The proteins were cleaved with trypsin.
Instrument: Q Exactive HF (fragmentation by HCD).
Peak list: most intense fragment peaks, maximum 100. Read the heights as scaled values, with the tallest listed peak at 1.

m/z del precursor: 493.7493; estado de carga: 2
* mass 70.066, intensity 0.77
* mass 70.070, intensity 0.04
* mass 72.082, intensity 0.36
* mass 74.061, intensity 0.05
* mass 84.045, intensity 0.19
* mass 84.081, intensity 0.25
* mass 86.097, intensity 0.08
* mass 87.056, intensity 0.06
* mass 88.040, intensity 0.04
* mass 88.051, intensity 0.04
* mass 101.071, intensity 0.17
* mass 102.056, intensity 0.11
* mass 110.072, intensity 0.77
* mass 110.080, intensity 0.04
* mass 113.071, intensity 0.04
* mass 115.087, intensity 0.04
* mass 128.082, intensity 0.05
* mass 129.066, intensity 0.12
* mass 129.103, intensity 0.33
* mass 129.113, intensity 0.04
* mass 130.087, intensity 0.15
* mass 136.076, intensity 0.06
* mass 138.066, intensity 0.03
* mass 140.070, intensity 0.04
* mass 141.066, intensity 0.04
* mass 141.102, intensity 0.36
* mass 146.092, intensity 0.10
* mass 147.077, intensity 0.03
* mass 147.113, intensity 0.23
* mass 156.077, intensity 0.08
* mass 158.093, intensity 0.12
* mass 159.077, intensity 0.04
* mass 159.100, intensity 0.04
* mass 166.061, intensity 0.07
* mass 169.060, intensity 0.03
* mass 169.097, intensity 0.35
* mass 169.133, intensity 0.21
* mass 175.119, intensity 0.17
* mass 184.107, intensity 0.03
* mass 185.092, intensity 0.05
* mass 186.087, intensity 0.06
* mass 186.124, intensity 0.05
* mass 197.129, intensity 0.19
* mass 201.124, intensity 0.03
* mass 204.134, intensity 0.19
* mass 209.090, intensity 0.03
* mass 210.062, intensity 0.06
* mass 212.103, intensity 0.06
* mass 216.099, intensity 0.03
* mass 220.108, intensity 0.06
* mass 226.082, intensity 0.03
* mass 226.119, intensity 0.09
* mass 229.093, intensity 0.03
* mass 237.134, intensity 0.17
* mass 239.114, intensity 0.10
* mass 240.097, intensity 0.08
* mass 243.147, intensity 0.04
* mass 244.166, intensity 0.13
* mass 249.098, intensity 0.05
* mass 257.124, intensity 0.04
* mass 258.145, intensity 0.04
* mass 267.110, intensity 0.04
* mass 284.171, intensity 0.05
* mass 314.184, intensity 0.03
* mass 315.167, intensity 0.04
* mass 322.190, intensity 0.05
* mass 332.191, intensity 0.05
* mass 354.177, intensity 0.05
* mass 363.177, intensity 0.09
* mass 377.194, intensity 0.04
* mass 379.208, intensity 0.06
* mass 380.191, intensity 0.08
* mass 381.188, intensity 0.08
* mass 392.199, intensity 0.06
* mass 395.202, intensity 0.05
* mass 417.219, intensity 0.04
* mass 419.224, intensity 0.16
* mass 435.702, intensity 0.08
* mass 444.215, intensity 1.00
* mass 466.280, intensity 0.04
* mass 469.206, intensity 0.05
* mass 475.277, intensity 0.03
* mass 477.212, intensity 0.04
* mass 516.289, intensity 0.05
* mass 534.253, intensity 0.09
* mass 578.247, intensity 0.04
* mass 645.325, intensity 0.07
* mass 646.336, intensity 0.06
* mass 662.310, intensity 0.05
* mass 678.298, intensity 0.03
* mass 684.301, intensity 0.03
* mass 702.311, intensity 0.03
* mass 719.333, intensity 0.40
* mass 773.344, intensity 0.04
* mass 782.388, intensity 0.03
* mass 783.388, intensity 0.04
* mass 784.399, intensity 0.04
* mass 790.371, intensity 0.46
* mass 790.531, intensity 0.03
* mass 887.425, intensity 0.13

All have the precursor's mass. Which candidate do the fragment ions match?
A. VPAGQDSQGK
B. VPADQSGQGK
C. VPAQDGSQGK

VPAGQDSQGK, choice A. In terms of matched b and y ions, the counts are 11 for A, 8 for B and 9 for C.

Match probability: 0.99
Annotation: 70.066 = immonium P, 72.082 = immonium V, 84.045 = immonium Q-NH3, 84.081 = immonium K-NH3, 88.040 = immonium D, 101.071 = immonium Q, 129.066 = int. AG, 129.103 = y1-H2O, 130.087 = y1-NH3, 141.102 = int. PA-CO, 147.113 = y1, 158.093 = int. GQ-CO, 169.097 = int. PA, 169.133 = a2, 186.087 = int. GQ, 186.124 = y2-H2O, 197.129 = b2, 204.134 = y2, 216.099 = int. SQ, 226.119 = int. PAG, 257.124 = int. AGQ, 314.184 = y3-H2O, 315.167 = y3-NH3, 332.191 = y3, 354.177 = int. PAGQ, 419.224 = y4, 435.702 = y9-NH3(2+), 444.215 = y9(2+), 469.206 = int. PAGQD, 534.253 = y5, 662.310 = y6, 702.311 = y7-NH3, 719.333 = y7, 773.344 = y8-NH3, 790.371 = y8, 887.425 = y9